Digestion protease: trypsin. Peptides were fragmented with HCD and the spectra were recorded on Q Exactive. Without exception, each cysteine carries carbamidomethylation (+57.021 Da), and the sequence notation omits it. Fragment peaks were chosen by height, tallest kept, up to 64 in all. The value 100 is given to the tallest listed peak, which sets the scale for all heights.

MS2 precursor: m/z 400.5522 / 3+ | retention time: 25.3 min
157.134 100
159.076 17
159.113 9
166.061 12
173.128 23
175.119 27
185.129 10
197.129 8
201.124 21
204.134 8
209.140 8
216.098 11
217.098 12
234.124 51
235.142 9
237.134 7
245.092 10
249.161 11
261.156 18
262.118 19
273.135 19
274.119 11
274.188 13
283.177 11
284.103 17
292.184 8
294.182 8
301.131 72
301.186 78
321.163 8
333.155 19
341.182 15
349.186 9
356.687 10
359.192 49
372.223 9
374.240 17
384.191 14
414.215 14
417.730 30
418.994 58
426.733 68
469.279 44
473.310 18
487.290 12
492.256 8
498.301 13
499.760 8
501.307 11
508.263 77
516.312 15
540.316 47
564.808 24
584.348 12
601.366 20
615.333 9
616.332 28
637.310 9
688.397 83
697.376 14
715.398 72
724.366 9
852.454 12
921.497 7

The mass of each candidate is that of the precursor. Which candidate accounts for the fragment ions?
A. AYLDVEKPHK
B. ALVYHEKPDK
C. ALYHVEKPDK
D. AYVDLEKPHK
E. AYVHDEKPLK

C. Matched b and y ions per candidate: 3 for A, 6 for B, 9 for C, 1 for D and 1 for E.

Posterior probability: 99%
Identified fragments:
mz,ion
157.134,a(2)
185.129,b(2)
209.140,internal HV-CO
234.124,b(4)-H2O++
235.142,y(4)-H2O++
237.134,internal HV
273.135,internal YH-CO
301.131,internal YH
341.182,y(3)-H2O
359.192,y(3)
414.215,internal LYH
417.730,y(7)-H2O++
426.733,y(7)++
469.279,y(4)-H2O
487.290,y(4)
508.263,y(8)++
564.808,y(9)++
616.332,y(5)
715.398,y(6)
852.454,y(7)
921.497,b(8)-NH3
Looks chimeric with: NFAPAPGK (2+, m/z 401.22): y(2) 204.134, b(2) 262.118, y(3) 301.186, b(3) 333.155, y(4) 372.223, y(6) 540.316